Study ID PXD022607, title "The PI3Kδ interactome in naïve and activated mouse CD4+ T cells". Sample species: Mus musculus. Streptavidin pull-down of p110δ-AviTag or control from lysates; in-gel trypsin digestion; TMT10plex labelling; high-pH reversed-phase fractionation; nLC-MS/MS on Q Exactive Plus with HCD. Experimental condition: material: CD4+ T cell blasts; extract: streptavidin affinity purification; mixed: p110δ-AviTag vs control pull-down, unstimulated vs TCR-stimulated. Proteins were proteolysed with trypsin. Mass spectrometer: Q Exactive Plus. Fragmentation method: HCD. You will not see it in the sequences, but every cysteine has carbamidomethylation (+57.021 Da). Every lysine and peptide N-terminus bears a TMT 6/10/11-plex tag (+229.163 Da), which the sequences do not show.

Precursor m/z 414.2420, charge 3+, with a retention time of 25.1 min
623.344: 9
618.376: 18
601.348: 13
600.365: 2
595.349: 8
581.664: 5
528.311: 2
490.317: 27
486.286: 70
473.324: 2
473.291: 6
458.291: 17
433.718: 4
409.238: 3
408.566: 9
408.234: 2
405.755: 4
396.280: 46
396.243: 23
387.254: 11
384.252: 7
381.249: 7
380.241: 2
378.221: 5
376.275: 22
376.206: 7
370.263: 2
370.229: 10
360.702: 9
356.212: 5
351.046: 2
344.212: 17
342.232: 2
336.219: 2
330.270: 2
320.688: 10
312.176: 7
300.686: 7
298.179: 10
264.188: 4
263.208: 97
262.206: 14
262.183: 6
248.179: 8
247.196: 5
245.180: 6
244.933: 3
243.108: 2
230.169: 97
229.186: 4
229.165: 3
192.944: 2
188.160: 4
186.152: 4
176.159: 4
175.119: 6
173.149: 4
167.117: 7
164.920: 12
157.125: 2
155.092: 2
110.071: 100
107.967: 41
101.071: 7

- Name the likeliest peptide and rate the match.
  #1 NAAHQNK, almost certain, 98%

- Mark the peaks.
  376.275 (y1), 490.317 (y2), 618.376 (y3), 378.221 (y4 2+), 344.212 (b1), 486.286 (b3), 623.344 (b4), 312.176 (b4 2+), 376.206 (b5 2+), 473.291 (y2-NH3), 600.365 (y3-H2O), 601.348 (y3-NH3), 387.254 (a2), 458.291 (a3), 595.349 (a4), 408.566 (p-NH3 3+), 101.071 (Q immonium), 110.071 (H immonium), 230.169 (intact tag)

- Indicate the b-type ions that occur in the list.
  b1, b3, b4 and b5.